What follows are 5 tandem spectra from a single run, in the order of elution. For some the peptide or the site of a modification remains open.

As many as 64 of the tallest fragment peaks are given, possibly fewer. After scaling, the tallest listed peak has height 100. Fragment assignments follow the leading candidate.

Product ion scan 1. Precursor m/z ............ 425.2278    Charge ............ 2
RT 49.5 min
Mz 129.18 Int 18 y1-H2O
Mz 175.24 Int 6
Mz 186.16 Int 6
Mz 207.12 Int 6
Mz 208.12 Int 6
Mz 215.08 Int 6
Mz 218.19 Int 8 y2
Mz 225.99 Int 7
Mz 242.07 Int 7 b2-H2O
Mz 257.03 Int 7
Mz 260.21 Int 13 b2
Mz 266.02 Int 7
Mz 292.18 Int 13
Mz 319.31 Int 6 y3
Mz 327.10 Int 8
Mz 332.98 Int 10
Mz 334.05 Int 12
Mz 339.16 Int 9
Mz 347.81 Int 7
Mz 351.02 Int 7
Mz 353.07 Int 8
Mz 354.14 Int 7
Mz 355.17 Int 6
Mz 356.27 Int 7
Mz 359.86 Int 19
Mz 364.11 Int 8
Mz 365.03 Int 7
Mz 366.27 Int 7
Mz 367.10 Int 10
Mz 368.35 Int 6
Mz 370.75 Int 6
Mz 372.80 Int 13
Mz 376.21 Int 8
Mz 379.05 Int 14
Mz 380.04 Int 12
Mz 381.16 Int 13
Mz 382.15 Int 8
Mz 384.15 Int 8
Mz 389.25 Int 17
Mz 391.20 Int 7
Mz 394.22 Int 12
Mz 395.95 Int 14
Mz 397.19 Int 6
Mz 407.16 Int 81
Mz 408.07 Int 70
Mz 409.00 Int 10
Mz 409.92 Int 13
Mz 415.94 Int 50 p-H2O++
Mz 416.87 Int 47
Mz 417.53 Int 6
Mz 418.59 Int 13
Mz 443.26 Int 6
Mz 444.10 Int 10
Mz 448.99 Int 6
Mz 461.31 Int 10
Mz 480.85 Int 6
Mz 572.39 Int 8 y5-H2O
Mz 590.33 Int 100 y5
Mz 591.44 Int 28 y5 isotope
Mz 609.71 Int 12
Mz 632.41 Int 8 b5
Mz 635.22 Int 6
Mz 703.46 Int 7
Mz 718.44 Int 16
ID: KMDK[+27.9949]TAK
ID confidence: more likely than not, 80%

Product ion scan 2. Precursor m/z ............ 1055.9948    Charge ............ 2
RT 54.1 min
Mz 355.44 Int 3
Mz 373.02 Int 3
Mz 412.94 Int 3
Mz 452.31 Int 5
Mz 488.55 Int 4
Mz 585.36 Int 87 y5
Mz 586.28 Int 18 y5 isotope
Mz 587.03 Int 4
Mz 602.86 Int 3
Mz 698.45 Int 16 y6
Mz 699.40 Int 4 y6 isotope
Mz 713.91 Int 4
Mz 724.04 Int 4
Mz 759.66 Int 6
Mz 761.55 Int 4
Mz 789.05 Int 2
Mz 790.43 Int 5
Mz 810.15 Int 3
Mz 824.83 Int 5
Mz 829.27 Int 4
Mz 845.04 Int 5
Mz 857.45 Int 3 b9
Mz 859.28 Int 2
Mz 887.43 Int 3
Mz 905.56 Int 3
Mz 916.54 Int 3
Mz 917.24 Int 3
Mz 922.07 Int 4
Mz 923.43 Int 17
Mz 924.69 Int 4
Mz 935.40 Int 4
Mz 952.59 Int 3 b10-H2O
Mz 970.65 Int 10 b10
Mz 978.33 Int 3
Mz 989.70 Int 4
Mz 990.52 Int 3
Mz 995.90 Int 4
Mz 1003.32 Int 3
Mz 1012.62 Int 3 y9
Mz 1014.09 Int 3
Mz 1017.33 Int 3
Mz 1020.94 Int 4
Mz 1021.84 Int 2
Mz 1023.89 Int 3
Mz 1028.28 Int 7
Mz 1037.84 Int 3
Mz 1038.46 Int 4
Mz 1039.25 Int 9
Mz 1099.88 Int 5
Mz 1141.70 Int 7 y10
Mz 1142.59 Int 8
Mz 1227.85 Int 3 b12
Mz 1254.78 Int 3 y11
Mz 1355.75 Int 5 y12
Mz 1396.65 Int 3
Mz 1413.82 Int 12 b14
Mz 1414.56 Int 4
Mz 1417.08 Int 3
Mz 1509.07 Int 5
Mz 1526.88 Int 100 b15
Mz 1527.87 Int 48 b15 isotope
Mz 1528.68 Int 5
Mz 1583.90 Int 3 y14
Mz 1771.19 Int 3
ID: VGANGEVETLEQGELPPQED
ID confidence: highly likely, 90%
Calculated mass: 2109.9702 Da
Explained intensity: 62%
Bond coverage: 8 of 19
Residues the ladder does not order: V1-E6, V7-E8, G13-E14, P16-D20

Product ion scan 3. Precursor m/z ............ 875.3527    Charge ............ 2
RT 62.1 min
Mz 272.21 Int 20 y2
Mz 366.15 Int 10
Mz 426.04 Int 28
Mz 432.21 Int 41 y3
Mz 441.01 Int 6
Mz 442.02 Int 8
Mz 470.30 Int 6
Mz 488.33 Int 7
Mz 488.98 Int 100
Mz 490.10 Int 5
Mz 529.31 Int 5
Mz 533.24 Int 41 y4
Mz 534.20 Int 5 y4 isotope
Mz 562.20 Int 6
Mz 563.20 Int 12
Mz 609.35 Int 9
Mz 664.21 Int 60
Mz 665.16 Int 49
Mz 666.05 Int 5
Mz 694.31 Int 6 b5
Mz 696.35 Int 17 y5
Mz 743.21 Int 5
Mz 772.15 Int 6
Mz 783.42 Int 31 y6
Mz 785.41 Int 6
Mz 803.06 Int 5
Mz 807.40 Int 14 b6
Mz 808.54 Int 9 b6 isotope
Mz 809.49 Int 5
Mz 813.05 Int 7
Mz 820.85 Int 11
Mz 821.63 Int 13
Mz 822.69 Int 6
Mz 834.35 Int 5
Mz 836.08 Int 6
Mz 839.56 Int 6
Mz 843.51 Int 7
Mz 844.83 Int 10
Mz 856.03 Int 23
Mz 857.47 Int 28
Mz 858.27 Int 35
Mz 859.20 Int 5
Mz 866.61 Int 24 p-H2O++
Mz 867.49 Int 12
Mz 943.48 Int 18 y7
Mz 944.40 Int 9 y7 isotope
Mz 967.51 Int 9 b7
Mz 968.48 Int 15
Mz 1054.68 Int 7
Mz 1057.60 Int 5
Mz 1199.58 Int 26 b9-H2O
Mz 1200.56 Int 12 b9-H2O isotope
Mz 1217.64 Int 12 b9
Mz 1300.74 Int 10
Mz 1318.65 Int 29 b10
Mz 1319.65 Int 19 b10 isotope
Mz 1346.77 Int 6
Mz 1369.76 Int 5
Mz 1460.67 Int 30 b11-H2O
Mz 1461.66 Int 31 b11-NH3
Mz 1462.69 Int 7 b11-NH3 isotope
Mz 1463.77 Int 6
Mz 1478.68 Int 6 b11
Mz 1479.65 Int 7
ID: [+27.9949]-TFQC[+57.0215]ELC[+57.0215]SYTC[+57.0215]PR
ID confidence: highly likely, 85%
Calculated mass: 1748.6957 Da
Explained intensity: 42%
Bond coverage: 7 of 12
Residues the ladder does not order: T1-E5, P12-R13

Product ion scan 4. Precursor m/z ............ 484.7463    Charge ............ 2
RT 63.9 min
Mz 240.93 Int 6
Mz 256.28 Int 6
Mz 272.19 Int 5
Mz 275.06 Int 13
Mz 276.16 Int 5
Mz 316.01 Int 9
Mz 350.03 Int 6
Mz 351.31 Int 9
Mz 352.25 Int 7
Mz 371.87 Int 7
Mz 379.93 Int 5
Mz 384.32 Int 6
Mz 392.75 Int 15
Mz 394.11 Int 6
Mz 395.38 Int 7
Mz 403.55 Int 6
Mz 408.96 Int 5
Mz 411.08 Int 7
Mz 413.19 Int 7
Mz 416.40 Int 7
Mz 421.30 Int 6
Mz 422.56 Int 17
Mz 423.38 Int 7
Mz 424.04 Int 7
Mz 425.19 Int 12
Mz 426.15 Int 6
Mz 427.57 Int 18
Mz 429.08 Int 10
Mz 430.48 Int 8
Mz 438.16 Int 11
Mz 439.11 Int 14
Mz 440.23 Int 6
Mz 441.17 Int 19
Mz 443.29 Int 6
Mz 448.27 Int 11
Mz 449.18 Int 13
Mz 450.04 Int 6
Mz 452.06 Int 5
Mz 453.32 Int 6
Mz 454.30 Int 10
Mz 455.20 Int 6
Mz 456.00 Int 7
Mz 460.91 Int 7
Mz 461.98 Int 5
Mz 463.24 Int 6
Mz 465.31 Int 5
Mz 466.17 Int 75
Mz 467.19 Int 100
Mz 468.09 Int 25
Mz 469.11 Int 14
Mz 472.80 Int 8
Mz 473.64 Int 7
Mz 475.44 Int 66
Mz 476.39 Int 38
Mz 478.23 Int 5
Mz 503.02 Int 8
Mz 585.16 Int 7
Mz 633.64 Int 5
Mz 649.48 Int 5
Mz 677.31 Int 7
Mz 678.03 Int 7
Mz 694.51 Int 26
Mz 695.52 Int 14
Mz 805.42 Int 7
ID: unknown

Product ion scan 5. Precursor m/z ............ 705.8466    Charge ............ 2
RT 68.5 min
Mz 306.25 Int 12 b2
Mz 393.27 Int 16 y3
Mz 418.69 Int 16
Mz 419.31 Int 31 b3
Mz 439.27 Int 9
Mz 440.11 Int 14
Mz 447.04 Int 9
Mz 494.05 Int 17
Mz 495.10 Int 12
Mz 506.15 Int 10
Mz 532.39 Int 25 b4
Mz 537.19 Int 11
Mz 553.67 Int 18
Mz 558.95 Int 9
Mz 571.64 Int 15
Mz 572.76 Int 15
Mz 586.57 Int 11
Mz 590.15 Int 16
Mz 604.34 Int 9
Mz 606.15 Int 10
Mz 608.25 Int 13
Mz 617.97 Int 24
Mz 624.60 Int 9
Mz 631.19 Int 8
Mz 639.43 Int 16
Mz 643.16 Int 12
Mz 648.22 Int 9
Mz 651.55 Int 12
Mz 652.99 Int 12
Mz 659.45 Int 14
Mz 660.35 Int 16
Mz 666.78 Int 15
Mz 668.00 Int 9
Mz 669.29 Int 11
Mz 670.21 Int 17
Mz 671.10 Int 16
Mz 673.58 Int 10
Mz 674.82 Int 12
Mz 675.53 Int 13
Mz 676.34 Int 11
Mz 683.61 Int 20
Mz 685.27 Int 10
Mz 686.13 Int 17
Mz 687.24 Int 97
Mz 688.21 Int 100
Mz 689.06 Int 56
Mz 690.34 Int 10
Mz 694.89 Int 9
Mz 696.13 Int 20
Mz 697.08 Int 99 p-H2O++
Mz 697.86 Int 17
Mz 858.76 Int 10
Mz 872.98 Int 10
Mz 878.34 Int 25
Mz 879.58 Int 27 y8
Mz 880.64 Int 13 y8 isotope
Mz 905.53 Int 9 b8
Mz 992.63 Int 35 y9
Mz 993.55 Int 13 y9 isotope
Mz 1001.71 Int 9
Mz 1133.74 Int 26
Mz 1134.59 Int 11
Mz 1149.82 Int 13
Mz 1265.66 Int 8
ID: [+27.9949]-YNILGTNTIMDK
ID confidence: highly likely, 85%
Calculated mass: 1409.6861 Da
Explained intensity: 23%
Bond coverage: 5 of 11
Residues the ladder does not order: Y1-N2, G5-T8, M10-K12

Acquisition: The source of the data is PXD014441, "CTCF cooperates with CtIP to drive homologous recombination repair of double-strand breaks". organism=Homo sapiens. The study asks how CTCF promotes homologous recombination repair of DNA double-strand breaks through DNA end resection. SFB-tagged CTCF was tandem affinity-purified from 293T cells with or without gamma-irradiation, and the co-purified interactome was identified by LC-MS/MS. Digestion was done with trypsin. The instrument in this experiment was Orbitrap Fusion Lumos; ions were fragmented by CID. Expect fragment mass errors of up to 0.5 m/z.